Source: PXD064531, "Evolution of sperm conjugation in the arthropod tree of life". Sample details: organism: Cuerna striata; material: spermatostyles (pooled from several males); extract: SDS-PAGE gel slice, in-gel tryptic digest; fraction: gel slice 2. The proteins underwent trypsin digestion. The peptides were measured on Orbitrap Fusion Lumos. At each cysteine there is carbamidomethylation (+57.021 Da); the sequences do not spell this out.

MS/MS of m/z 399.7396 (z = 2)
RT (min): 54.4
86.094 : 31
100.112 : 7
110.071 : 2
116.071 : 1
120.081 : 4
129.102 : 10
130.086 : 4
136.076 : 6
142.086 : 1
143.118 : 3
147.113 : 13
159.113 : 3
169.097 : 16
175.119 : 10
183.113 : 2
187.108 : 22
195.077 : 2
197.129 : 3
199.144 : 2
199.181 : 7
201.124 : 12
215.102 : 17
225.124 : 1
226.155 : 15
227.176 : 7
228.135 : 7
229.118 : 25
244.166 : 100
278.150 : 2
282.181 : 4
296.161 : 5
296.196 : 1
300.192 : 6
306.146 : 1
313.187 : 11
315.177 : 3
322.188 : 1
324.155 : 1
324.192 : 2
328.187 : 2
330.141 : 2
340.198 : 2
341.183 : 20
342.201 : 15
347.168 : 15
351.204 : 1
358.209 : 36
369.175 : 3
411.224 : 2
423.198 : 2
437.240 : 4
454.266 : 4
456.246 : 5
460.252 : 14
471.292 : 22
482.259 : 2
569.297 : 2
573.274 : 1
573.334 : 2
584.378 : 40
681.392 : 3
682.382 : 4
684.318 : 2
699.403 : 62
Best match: VDLLNPK [99%]
Chemical formula: C36H63N9O11 | Calculated mass: 797.4647 Da | Precursor mass error: -0.1 ppm | Share of listed intensity explained: 72%
Fragment assignments:
| m/z | ion |
|---|---|
| 147.113 | y1 |
| 244.166 | y2 |
| 358.209 | y3 |
| 471.292 | y4 |
| 584.378 | y5 |
| 699.403 | y6 |
| 215.102 | b2 |
| 328.187 | b3 |
| 129.102 | y1-H2O |
| 130.086 | y1-NH3 |
| 226.155 | y2-H2O |
| 340.198 | y3-H2O |
| 341.183 | y3-NH3 |
| 454.266 | y4-NH3 |
| 681.392 | y6-H2O |
| 682.382 | y6-NH3 |
| 187.108 | a2 |
| 300.192 | a3 |
| 199.181 | internal LL-CO |
| 201.124 | internal DL-CO |
| 227.176 | internal LL |
| 228.135 | internal LN |
| 229.118 | internal DL |
| 342.201 | internal DLL |
| 456.246 | internal DLLN |